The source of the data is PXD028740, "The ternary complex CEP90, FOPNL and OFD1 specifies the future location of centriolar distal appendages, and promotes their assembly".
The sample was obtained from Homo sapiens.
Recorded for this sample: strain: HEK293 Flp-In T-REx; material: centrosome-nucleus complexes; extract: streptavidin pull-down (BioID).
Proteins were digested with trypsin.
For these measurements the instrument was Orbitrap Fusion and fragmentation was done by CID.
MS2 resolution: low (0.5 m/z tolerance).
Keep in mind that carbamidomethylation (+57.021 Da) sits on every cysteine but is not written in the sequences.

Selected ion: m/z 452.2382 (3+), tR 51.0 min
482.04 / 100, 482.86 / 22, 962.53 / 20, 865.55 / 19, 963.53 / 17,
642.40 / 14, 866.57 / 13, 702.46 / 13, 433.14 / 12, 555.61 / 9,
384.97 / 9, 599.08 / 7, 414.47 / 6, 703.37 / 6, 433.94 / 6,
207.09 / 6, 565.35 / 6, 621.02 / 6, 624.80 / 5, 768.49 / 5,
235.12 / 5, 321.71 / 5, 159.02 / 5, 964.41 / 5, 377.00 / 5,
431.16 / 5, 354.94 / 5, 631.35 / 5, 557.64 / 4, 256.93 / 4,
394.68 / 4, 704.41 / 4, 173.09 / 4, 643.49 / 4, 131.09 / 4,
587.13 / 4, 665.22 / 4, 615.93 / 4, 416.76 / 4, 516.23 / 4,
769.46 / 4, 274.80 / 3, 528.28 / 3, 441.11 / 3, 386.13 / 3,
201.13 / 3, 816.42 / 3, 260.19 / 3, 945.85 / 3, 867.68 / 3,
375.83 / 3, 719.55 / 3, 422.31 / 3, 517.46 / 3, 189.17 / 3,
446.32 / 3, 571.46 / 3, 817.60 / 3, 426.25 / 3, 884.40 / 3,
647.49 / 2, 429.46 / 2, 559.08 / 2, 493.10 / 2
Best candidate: ASSFPPHEELLK, secure
PTMs: none | Elemental formula: C62H95N15O19 | Calculated mass: 1353.6929 Da | Precursor error: -0.1 ppm | Backbone bonds with an ion: 8 of 11 | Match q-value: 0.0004 | Protein match: Kinectin (KTN1, Q86UP2) | Position in protein: 988-999 | Species: Homo sapiens
Annotated peaks:
b2	159.02
y2	260.19
y6^2	384.97
y7^2	433.14
y8^2	482.04
y9^2	555.61
y5	631.35
y11^2	642.40
y6	768.49
y7	865.55
y7 M+1	866.57
y8	962.53